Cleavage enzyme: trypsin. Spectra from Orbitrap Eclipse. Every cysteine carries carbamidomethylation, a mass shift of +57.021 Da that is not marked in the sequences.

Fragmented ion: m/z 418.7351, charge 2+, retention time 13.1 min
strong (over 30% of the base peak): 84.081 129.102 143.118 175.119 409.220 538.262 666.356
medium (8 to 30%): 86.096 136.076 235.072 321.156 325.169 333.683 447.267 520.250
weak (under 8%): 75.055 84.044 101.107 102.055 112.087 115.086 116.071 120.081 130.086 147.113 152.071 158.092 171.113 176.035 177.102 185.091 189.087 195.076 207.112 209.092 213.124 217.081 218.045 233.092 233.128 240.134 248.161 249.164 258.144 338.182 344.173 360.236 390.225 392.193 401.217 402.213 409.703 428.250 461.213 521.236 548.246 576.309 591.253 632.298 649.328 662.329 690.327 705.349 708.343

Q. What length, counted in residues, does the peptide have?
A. A total of 7 residues.

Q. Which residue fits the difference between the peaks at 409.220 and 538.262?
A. Gap of 129.042 observed, consistent with residue mass 129.043 for glutamate (E).

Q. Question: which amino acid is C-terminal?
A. Residue: arginine (R).

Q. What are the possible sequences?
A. GIKEAYR
Certainty: confident

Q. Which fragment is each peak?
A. 538.262: y4, 666.356: y5, 143.118: a2, 84.081: imm(K-NH3), 409.220: y3, 175.119: y1, 333.683: y5++, 86.096: imm(L/I), 325.169: y5-NH3++, 520.250: y4-H2O, 136.076: imm(Y), 321.156: y2-NH3, 649.328: y5-NH3, 84.044: imm(E-H2O), 338.182: y2, 158.092: y1-NH3, 102.055: imm(E), 171.113: b2, 240.134: internal KE-H2O, 390.225: y6++, 428.250: b4, 392.193: y3-NH3, 521.236: y4-NH3, 112.087: imm(R-NH3), 101.107: imm(K), 258.144: internal KE

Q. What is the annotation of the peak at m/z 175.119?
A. Identity of m/z 175.119: y1 - the last residue (R), charge 1+.

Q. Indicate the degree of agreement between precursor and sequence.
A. Taking 418.7349 as the calculated m/z, the error equals +0.5 ppm.

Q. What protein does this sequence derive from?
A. MPBQ/MBSQ family SAM-binding methyltransferase profile domain-containing protein (KIW84_061622, A0A9D4W4Q2, Pisum sativum), residues 204 to 210; number of other genes with the same peptide: 1.